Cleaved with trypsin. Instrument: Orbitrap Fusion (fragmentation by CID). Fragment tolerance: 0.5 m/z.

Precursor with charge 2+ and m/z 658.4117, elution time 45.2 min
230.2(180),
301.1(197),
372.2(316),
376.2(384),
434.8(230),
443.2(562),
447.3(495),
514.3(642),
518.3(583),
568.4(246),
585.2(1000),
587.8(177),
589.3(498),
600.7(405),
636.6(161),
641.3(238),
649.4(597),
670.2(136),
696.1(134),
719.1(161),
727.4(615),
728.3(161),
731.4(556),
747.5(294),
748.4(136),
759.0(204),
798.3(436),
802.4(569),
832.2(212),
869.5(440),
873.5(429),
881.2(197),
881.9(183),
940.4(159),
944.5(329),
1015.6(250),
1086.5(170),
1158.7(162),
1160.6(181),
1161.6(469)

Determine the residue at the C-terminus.
Lysine, written K.

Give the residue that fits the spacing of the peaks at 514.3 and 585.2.
The gap comes to 70.9. The residue that fits is alanine (A), residue mass 71.0.

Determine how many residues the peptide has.
Number of residues: 11.

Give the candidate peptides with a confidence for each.
(tmt)-AAAAAAAAAAK(tmt) (confidence 99%)

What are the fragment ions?
b1 = 301.1 | b2 = 372.2 | y1 = 376.2 | b3 = 443.2 | y2 = 447.3 | b4 = 514.3 | y3 = 518.3 | b5 = 585.2 | y4 = 589.3 | precursor-H2O²⁺ = 649.4 | b7 = 727.4 | b7 M+1 = 728.3 | y6 = 731.4 | b8 = 798.3 | y7 = 802.4 | b9 = 869.5 | y8 = 873.5 | b10 = 940.4 | y9 = 944.5 | y10 = 1015.6

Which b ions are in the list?
b1, b2, b3, b4, b5, b7, b8, b9 and b10.

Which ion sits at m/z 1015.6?
That's y10 at m/z 1015.6, in other words the last 10 residues (AAAAAAAAAK), charge 1+.